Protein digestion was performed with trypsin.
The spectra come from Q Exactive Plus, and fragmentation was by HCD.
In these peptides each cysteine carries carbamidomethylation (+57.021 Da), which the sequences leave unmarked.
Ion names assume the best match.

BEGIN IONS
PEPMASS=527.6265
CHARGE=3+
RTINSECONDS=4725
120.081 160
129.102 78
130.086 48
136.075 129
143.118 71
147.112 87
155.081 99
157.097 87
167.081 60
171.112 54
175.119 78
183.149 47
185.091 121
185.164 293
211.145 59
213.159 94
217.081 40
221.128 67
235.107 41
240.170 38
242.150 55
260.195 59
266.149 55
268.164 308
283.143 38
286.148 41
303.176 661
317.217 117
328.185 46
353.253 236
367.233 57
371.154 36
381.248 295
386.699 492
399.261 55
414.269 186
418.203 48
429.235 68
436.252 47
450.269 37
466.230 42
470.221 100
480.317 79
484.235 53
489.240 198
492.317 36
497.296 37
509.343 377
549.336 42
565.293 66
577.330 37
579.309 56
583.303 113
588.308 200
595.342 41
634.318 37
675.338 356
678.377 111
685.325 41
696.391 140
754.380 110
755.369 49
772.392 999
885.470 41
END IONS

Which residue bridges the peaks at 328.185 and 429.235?
Gap: 101.050 | Match: threonine (T) | Residue mass: 101.048

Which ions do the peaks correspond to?
* 175.119 = y1+ +R
* 303.176 = y2+ +Q
* 418.203 = y3+ +D
* 489.240 = y4+ +A
* 588.308 = y5+ +V
* 675.338 = y6+ +S
* 772.392 = y7+ +P
* 386.699 = y7++
* 885.470 = y8+ +L
* 213.159 = b2+ +VI
* 328.185 = b3+ +D
* 429.235 = b4+ +T
* 583.303 = b6+ +PG
* 696.391 = b7+ +L
* 286.148 = y2-NH3+
* 754.380 = y7-H2O+
* 755.369 = y7-NH3+
* 565.293 = b6-H2O+
* 678.377 = b7-H2O+
* 185.164 = a2+
* 143.118 = internal GL-CO
* 155.081 = internal PG
* 157.097 = internal PS-CO
* 167.081 = internal PS-H2O
* 171.112 = internal GL
* 183.149 = internal LP-CO
* 185.091 = internal PS
* 211.145 = internal LP
* 217.081 = internal DT
* 268.164 = internal PGL
* 371.154 = internal DTPG
* 381.248 = internal PGLL
* 470.221 = internal PSVAD

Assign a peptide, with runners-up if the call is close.
1. VIDTPGLLPSVADQR (99%)

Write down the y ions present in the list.
y1, y2, y3, y4, y5, y6, y7 and y8.

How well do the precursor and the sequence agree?
Expected m/z 527.6263; deviation +0.4 ppm.

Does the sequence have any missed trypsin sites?
No, none.

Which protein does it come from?
AIG1-type G domain-containing protein (AXG93_3296s1110, A0A176WM66), residues 976 to 990.